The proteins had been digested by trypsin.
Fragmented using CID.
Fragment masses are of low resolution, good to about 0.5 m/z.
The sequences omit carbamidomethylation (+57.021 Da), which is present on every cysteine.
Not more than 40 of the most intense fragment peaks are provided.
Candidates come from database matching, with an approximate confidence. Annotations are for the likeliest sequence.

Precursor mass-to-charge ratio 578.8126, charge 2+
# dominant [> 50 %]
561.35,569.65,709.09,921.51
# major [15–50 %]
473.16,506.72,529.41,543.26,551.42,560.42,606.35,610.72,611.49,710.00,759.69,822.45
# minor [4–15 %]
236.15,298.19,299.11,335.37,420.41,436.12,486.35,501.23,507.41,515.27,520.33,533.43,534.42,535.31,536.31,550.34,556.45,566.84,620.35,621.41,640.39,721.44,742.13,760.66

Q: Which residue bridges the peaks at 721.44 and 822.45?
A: For a gap of 101.01, the match is threonine (T), with residue mass 101.05.

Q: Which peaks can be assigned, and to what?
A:
606.35 → y5
721.44 → y6 +D
822.45 → y7 +T
921.51 → y8 +V
529.41 → y9^2+ +K(+8.01)
236.15 → b2 +VK(+8.01)
335.37 → b3 +V
551.42 → b5 +TD
533.43 → b5-H2O
534.42 → b5-NH3
569.65 → precursor-H2O^2+

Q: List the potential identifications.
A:
1) VK(+8.01)VTDYSNSK(+8.01): 0.99

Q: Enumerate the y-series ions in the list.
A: y5, y6, y7, y8 and y9.

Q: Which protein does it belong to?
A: Uncharacterized protein (NWMN_1430, A0A0H3KGP0), residues 2 to 11.

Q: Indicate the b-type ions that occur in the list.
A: b2, b3 and b5.